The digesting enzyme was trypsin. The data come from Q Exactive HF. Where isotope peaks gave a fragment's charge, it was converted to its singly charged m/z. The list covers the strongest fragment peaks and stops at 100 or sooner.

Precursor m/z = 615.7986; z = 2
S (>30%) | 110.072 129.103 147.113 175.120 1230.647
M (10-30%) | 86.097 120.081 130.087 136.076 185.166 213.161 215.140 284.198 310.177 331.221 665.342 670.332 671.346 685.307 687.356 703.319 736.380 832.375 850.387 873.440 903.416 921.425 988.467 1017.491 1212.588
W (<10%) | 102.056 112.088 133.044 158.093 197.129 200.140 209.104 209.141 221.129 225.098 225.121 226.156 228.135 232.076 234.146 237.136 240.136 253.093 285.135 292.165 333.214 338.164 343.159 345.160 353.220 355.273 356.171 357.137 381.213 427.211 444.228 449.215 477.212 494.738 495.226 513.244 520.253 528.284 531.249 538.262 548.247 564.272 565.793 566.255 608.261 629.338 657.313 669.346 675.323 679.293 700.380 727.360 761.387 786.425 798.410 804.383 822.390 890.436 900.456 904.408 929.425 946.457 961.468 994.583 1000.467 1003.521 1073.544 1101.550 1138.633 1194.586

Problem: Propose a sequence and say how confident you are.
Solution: EIDHAHFAYK
Probability: 99%

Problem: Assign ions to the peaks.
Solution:
  86.097 imm L/I
  102.056 a_1
  110.072 imm H
  120.081 imm F
  129.103 y_1-H2O
  130.087 y_1-NH3
  136.076 imm Y
  147.113 y_1
  209.104 HA internal
  215.140 a_2
  225.098 DH-CO internal
  253.093 DH internal
  285.135 HF internal
  292.165 y_2-H2O
  310.177 y_2
  343.159 b_6-H2O++
  356.171 AHF internal
  381.213 y_3
  427.211 AHFA internal
  477.212 b_4-H2O
  494.738 y_8++
  495.226 b_4
  528.284 y_4
  538.262 a_5
  548.247 b_5-H2O
  566.255 b_5
  665.342 y_5
  675.323 a_6
  685.307 b_6-H2O
  703.319 b_6
  736.380 y_6
  822.390 a_7
  832.375 b_7-H2O
  850.387 b_7
  873.440 y_7
  903.416 b_8-H2O
  921.425 b_8
  988.467 y_8
  1101.550 y_9